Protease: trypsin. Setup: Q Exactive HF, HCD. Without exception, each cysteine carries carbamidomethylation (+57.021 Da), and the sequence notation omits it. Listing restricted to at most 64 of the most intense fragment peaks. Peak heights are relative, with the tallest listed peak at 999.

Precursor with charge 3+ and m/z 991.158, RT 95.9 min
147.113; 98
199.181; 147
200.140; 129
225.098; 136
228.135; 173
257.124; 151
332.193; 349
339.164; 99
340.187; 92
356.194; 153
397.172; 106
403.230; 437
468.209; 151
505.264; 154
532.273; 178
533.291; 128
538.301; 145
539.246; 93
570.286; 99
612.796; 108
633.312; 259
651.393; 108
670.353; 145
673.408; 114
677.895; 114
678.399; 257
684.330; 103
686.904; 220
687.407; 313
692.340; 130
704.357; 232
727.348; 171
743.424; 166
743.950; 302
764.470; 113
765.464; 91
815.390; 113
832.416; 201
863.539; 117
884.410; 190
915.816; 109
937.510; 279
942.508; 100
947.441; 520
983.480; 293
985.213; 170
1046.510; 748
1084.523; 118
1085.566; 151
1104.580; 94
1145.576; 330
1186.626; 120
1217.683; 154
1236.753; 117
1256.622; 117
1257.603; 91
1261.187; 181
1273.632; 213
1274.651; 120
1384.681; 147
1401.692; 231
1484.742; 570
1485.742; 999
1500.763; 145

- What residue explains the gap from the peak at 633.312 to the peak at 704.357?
  The match is alanine (A): gap 71.045, residue mass 71.037.

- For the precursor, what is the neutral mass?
  From (m/z − 1.00728) × 3 we get 2970.452 Da.

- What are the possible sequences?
  QVEGAAQEAVTSAGTAVQQVVDQATEAGQK (prob. 0.99)

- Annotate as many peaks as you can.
  147.113 y(1); 200.140 a(2); 228.135 b(2); 257.124 int(QQ); 332.193 y(3); 339.164 b(3)-H2O; 356.194 int(VQQ); 397.172 b(4)-NH3; 403.230 y(4); 468.209 b(5)-NH3; 532.273 y(5); 539.246 b(6)-NH3; 633.312 y(6); 684.330 b(7); 692.340 y(13)-H2O++; 704.357 y(7); 815.390 y(8)-NH3; 832.416 y(8); 884.410 b(9); 947.441 y(9); 983.480 b(10); 1046.510 y(10); 1084.523 b(11); 1145.576 y(11); 1256.622 y(12)-NH3; 1273.632 y(12); 1384.681 y(13)-NH3; 1401.692 y(13); 1500.763 y(14)

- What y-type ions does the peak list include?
  y1, y3, y4, y5, y6, y7, y8, y9, y10, y11, y12, y13 and y14.

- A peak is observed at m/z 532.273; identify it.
  Peak at m/z 532.273, assigned y(5): the last 5 residues (EAGQK), charge 1+.